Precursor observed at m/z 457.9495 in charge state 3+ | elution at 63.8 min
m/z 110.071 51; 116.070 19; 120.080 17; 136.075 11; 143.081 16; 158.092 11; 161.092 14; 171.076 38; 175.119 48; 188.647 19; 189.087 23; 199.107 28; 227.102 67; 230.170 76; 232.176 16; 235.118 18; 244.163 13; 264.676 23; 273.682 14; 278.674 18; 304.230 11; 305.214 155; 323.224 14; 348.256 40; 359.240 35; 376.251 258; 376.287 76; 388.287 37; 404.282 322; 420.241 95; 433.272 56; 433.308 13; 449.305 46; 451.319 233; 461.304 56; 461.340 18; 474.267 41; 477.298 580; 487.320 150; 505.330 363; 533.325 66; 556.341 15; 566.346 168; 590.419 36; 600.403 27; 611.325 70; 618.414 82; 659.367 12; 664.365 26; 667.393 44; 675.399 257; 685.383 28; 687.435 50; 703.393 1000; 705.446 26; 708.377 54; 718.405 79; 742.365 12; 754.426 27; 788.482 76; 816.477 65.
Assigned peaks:
451.319,y1 +K[TMTpro]
566.346,y2 +D
667.393,y3 +T
754.426,y4 +S
404.282,b1 +[TMTpro]-V
505.330,b2 +T
618.414,b3 +L
705.446,b4 +S
433.308,y1-H2O
487.320,b2-H2O
600.403,b3-H2O
687.435,b4-H2O
788.482,b5-H2O
376.287,a1
590.419,a3
305.214,tag ion
Best hit: [TMTpro]-VTLSTDK[TMTpro] [high, 99%]
Modified residues: a TMTpro tag on the N-terminus and a TMTpro tag on K7; Molecular formula: C48[13C]14H108N10[15N]4O19; Calculated monoisotopic mass: 1370.8266 Da; Precursor error: +0.0 ppm; Matched intensity: 34%; Species: Mus musculus; Observed mass: 1370.827 Da

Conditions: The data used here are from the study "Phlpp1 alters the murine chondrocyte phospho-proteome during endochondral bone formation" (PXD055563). Origin (species): Mus musculus. Experimental condition: material: chondrocytes; extract: total protein (unenriched); fraction: 11. The digestion used trypsin. Spectrometer: Orbitrap Fusion Lumos.